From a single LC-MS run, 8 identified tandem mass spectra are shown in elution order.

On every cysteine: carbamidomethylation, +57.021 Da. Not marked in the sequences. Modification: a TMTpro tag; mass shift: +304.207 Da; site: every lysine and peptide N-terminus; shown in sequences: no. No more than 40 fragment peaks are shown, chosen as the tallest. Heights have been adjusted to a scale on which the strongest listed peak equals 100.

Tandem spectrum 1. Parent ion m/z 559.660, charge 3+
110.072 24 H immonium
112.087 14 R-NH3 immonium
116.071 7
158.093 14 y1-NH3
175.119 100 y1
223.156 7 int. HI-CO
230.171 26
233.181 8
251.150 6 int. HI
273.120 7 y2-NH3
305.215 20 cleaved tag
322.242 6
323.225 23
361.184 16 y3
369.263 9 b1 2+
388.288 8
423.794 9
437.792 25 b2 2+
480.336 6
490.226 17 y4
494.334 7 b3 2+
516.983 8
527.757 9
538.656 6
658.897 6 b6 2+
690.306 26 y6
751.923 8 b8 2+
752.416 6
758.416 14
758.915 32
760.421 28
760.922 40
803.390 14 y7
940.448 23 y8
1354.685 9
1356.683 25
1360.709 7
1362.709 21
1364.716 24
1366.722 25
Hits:
1) KHIAEEADR: 99%
Chemical formula: C60[13C]14H123N17[15N]4O22
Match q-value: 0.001
Precursor neutral mass: 1675.958 Da

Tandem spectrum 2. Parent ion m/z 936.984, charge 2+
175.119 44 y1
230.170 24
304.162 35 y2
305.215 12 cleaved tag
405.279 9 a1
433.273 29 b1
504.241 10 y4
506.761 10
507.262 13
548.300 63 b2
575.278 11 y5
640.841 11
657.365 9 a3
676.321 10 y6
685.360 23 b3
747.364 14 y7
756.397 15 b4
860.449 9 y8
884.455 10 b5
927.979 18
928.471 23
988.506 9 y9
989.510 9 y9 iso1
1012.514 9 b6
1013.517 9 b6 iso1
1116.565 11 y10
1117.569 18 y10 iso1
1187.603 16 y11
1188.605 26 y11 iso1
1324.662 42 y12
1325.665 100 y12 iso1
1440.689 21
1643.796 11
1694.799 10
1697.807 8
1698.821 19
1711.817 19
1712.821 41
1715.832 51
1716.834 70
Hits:
1) QDHAQQLATAAEER isolated at M+1: 99%
Chemical formula: C71[13C]7H127N23[15N]2O28
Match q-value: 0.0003
Protein: Nuclear mitotic apparatus protein 1 (NUMA1, Q14980)
Precursor neutral mass: 1871.953 Da (M+1 peak)

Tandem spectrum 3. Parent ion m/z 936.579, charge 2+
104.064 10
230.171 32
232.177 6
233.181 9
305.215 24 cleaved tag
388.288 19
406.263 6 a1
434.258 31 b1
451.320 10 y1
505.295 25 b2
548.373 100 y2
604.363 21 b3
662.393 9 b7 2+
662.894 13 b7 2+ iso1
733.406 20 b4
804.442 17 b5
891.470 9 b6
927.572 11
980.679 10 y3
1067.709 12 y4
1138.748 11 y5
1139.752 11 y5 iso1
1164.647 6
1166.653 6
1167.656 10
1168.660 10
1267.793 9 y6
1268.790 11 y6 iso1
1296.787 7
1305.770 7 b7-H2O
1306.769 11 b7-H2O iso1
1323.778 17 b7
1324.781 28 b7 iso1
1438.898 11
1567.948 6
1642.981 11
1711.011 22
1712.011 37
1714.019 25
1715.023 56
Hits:
1) EAVEASKPK isolated at M+1: 99%
Chemical formula: C65[13C]21H146N14[15N]6O24
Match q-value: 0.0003
Precursor neutral mass: 1871.143 Da (M+1 peak)

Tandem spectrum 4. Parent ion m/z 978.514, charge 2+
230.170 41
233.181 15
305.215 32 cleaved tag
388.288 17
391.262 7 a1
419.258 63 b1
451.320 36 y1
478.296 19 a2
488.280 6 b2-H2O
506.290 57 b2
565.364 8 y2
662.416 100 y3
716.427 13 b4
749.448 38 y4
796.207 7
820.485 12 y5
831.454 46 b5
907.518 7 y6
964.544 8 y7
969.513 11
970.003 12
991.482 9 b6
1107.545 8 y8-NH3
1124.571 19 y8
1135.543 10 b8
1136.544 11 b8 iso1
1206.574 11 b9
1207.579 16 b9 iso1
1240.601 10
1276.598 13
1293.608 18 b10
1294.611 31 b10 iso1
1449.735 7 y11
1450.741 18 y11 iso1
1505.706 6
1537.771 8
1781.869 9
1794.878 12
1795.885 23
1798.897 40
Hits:
1) NSPLDCGSASPNK isolated at M+1: 99%
Chemical formula: C69[13C]14H137N19[15N]4O28S
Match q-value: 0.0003
Protein: Ankyrin repeat domain-containing protein 17 (ANKRD17, O75179)
Precursor neutral mass: 1955.013 Da (M+1 peak)

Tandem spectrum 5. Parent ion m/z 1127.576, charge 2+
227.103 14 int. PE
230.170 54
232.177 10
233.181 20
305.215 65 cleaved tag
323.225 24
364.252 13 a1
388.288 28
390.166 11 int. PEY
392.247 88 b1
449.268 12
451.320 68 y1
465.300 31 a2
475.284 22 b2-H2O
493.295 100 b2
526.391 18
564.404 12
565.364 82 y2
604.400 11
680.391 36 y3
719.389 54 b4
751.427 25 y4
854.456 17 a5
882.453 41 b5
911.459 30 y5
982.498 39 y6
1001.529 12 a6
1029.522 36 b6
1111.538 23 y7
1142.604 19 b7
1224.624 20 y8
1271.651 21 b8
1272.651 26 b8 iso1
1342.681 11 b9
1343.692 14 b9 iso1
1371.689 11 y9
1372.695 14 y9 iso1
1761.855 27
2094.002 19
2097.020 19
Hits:
1) STPEYFLEACADNK isolated at M+1: 99%
Chemical formula: C87[13C]14H155N19[15N]4O32S
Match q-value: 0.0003
Protein: Splicing factor Cactin (CACTIN, Q8WUQ7)
Precursor neutral mass: 2253.137 Da (M+1 peak)

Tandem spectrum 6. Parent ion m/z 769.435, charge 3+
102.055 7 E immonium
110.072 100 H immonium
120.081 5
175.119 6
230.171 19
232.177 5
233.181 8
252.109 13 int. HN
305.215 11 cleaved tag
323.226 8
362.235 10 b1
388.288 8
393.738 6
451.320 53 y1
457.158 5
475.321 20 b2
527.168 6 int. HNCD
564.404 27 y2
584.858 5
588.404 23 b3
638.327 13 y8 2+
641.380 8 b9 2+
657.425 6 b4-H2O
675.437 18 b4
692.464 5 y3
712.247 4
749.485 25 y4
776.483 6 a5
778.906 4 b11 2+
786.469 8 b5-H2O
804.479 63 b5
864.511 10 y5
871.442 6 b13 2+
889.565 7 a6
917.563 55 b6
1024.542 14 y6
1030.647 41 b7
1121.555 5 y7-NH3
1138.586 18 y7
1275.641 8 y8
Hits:
1) GLLSELLHNCDGQLK isolated at M+1: 99%
Chemical formula: C88[13C]14H171N23[15N]4O30S
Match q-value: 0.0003
Protein: Replication factor C subunit 3 (RFC3, P40938)
Precursor neutral mass: 2305.283 Da (M+1 peak)

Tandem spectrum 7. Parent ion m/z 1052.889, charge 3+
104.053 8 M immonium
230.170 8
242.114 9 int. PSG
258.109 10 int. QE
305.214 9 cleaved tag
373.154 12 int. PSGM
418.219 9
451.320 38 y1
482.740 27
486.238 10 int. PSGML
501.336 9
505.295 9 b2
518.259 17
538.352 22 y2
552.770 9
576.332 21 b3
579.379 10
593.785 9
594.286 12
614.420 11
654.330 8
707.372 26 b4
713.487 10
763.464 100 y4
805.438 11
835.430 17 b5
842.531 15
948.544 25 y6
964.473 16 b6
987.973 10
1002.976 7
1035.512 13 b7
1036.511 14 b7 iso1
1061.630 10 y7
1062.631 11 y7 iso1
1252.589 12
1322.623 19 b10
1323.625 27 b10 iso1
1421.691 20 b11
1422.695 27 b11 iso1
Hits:
1) AEAMQEASEAVPSGMLSVLGQPQSK isolated at M+3: 99%
Chemical formula: C122[13C]14H227N31[15N]4O45S2
Protein: Malonyl-CoA-acyl carrier protein transacylase, mitochondrial (MCAT, Q8IVS2)
Precursor neutral mass: 3155.645 Da (M+3 peak)

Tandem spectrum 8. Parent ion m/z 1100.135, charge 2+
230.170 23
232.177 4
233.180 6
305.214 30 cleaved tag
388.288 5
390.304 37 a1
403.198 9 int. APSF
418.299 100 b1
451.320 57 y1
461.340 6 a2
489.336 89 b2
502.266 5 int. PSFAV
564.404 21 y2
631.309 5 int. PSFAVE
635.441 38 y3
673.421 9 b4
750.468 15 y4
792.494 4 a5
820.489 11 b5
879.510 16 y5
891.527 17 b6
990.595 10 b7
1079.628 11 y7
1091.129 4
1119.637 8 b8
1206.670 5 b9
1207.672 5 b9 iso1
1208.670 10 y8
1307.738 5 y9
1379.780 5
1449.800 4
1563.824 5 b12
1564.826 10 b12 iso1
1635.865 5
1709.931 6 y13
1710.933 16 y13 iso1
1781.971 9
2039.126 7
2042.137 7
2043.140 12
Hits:
1) IAPSFAVESIEDALK isolated at M+1: 99%
Chemical formula: C88[13C]14H166N18[15N]4O30
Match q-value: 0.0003
Protein: Carbamoyl-phosphate synthase [ammonia], mitochondrial (CPS1, P31327)
Precursor neutral mass: 2198.255 Da (M+1 peak)

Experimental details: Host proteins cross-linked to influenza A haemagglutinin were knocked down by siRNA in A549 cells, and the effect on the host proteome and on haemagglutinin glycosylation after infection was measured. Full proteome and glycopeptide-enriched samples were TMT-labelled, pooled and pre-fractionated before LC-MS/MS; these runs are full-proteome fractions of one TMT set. Conditions of this sample: organism: Homo sapiens; influenza A virus; strain: A549; material: cells; fraction: F13. Protease used: trypsin. The technique used to fragment the peptides was HCD.